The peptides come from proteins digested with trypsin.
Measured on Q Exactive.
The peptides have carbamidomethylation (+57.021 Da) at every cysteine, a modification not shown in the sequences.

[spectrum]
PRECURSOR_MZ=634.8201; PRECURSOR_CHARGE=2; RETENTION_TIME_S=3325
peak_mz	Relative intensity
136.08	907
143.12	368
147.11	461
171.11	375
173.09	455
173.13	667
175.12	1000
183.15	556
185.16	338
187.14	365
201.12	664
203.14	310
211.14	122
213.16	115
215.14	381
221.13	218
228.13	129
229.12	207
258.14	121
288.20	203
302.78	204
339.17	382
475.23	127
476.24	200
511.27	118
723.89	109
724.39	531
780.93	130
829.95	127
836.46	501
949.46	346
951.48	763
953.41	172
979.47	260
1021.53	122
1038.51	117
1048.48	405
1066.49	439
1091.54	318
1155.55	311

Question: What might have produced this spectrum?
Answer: LGM[Oxidation]DGYRGISLA
Confidence in the match: 99%

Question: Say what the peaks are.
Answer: imm(Y) = 136.08, y9 = 951.48, y8 = 836.46, b10 = 1066.49, b10-H2O = 1048.48, b2 = 171.11, a2 = 143.12, y11-CH4SO = 1091.54, y11 = 1155.55, y2 = 203.14, b9 = 979.47, internal-GIS = 258.14

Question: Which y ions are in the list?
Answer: y2, y8, y9 and y11.

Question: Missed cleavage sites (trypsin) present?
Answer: 1 (after R7).

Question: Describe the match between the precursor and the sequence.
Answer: A theoretical m/z of 634.8188 puts the error at +2.0 ppm.

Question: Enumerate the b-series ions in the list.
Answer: b2, b9 and b10.